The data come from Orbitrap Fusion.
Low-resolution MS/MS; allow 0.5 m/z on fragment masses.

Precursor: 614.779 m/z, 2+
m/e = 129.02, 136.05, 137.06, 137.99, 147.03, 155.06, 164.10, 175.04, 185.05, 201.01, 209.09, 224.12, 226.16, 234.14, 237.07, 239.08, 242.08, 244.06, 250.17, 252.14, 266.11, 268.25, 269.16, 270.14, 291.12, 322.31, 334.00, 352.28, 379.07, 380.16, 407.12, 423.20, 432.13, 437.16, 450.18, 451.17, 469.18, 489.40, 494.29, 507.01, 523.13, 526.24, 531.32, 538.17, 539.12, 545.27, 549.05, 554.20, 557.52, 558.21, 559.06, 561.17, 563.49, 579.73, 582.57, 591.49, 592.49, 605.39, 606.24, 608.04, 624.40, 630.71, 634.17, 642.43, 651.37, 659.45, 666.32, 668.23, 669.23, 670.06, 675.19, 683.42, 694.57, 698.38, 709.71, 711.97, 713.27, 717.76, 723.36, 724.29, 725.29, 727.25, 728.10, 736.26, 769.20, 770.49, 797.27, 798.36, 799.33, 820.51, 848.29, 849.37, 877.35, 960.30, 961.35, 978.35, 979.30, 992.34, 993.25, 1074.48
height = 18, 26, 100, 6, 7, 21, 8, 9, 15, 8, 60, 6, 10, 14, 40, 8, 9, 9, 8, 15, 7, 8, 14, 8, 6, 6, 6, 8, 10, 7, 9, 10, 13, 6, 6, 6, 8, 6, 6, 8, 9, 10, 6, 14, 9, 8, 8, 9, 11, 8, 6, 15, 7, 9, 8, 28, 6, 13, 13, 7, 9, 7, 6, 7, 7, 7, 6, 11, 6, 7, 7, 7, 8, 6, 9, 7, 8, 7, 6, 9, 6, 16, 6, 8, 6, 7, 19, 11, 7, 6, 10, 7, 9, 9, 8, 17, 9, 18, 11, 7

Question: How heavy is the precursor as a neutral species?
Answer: 1227.543 Da, from (m/z − 1.00728) × 2.

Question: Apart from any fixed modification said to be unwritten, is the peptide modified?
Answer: Yes, this peptide has a heavy SILAC label on K10.

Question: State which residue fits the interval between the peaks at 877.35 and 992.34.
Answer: A residue mass of 115.03, that of aspartate (D), matches the observed gap of 114.99.

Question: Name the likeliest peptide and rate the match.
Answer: HVDAMNEYNK(+8.01)
Confidence in the match: confident, 99%

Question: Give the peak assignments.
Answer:
mz,ion
155.06,y1+
269.16,y2+
432.13,y3+
561.17,y4+
675.19,y5+
877.35,y7+
992.34,y8+
237.07,b2+
423.20,b4+
554.20,b5+
668.23,b6+
797.27,b7+
960.30,b8+
137.06,y1-H2O+
334.00,b3-H2O+
209.09,a2+
136.05,imm. Y
669.23,b6+ M+1
798.36,b7+ M+1
993.25,y8+ M+1

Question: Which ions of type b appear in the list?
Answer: b2, b4, b5, b6, b7 and b8.

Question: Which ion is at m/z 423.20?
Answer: m/z 423.20 corresponds to b4+, i.e. the first 4 residues (HVDA), charge 1+.

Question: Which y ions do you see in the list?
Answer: y1, y2, y3, y4, y5, y7 and y8.